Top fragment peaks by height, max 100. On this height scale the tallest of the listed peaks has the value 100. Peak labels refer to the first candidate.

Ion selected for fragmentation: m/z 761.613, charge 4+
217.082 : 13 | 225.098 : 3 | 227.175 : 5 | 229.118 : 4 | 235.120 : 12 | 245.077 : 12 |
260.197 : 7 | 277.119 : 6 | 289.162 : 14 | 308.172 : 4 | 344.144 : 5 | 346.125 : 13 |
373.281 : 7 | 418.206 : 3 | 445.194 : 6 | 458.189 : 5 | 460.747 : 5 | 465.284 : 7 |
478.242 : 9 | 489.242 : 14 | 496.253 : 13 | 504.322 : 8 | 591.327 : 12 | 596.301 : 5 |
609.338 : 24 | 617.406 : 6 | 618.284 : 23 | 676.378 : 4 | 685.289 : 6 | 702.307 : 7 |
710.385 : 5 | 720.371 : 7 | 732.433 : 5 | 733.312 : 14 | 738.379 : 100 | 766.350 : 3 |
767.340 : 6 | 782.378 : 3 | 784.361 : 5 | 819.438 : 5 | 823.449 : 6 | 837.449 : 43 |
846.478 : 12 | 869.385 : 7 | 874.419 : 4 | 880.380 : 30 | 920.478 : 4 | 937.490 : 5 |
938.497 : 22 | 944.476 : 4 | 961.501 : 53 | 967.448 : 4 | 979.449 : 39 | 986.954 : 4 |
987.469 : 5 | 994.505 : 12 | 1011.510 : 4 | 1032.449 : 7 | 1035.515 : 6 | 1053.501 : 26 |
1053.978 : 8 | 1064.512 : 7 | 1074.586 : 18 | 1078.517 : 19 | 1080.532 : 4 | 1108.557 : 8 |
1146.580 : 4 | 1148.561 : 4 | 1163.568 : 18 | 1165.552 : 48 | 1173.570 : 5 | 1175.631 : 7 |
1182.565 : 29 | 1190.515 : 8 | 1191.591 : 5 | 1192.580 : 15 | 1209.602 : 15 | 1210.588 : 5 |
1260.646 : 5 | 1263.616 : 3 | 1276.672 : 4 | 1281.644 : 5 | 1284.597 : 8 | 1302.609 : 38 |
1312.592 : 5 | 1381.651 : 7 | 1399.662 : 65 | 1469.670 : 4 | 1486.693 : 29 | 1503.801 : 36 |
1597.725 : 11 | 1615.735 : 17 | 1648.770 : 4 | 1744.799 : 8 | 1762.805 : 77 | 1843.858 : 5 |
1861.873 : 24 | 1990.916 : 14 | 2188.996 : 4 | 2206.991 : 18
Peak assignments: 738.379: b7; 1762.805: y15; 1399.662: y12; 1165.552: y10; 837.449: b8; 979.449: y8; 1302.609: y11; 880.380: y7; 1182.565: b11; 1486.693: y13; 1861.873: y16; 609.338: b6; 618.284: y5; 938.497: b9; 1078.517: y9; 2206.991: y19; 1615.735: y14; 1990.916: y17; 733.312: y6; 289.162: y2; 489.242: y4; 496.253: b5; 217.082: internal TD; 346.125: internal TDE; 245.077: internal DE; 235.120: internal PH; 591.327: b6-H2O; 1597.725: y14-H2O; 478.242: b5-H2O; 1744.799: y15-H2O; 1284.597: y11-H2O; 1381.651: y12-H2O; 720.371: b7-H2O; 277.119: internal FE; 445.194: internal EVTD; 1035.515: b10-H2O; 1281.644: b12; 460.747: b9-H2O++; 710.385: a7; 344.144: internal DEV; 819.438: b8-H2O; 1843.858: y16-H2O; 986.954: y17-H2O++; 2188.996: y19-H2O; 308.172: b3; 229.118: internal EV; 1469.670: y13-NH3; 920.478: b9-H2O; 418.206: y3; 225.098: internal HS; 1263.616: b12-H2O
Putative peptide: HGLTSLEVTDEVFESPHSVVFDEAENR (0.99)
Modifications: none
Chemical formula: C132H199N35O48
Calculated monoisotopic mass: 3042.4207 Da
Intensity explained: 68%
Backbone bonds with an ion: 22 of 26
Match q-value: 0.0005
From protein: Ornithine carbamoyltransferase (argF, A0ABY3YWB8)
Taxon: Streptomyces rimosus
Precursor neutral mass: 3042.423 Da
Order not shown by the fragments: H1-L3, T4-S5, N26-R27

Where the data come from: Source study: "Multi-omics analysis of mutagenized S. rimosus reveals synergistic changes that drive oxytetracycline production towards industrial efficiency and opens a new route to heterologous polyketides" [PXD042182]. The sample was taken from Streptomyces rimosus subsp. rimosus. Recorded for this sample: material: cells. The enzyme used for digestion was trypsin. Mass spectrometer used: Q Exactive HF. Note that fragments of known charge are reported as if singly charged.